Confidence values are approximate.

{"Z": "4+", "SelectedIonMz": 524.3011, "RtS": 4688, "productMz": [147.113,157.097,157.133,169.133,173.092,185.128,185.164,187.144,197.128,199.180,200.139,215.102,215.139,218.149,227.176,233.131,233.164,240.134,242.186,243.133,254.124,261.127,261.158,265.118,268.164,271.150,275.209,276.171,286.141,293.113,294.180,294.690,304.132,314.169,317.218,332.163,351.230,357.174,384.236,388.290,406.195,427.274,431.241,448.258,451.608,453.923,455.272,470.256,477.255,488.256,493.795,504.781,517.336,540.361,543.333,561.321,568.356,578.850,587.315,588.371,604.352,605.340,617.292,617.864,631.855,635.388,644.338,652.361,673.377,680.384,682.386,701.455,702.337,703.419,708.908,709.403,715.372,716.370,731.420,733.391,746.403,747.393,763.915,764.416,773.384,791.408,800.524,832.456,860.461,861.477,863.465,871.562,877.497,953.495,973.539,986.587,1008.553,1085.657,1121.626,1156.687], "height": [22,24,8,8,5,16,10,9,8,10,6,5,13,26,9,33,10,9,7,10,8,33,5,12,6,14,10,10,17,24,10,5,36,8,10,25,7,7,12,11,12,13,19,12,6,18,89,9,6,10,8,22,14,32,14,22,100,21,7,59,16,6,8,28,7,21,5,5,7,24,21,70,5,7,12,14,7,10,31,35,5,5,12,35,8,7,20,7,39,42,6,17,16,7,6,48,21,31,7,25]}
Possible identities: {"NRIAIYELLFKEGVMVAK": 0.99}
Modified residues: none | Chemical formula: C97H160N24O25S | Monoisotopic mass: 2093.1707 Da | Precursor error: +2.2 ppm | Stretches of unproven order: N1-R2, G13-V14
Fragment ions: {"y1": 147.113, "y2": 218.149, "y3": 317.218, "y4": 448.258, "y6": 604.352, "y7": 733.391, "y8": 861.477, "y9": 1008.553, "y9 2+": 504.781, "y10 2+": 561.321, "y11 2+": 617.864, "y12 2+": 682.386, "y13 2+": 763.915, "b2": 271.150, "b3": 384.236, "b4": 455.272, "b5": 568.356, "b6": 731.420, "b7": 860.461, "b8": 973.539, "y2-H2O": 200.139, "y7-NH3": 716.370, "y12-H2O 2+": 673.377, "b2-NH3": 254.124, "b5-NH3 2+": 276.171, "a4": 427.274, "a5": 540.361, "a6": 703.419, "int EGV": 286.141, "int IYE": 406.195}

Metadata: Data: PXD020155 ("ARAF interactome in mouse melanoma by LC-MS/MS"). Species of origin: Mus musculus. Experimental condition: strain: NRAS-mutated mouse melanoma cells; material: cultured melanoma cells; medium: HAM F-12 with 10% fetal bovine serum; extract: anti-ARAF immunoprecipitation, on-bead tryptic digest. Protease: trypsin. For these measurements the instrument was Q Exactive HF-X and fragmentation was done by HCD.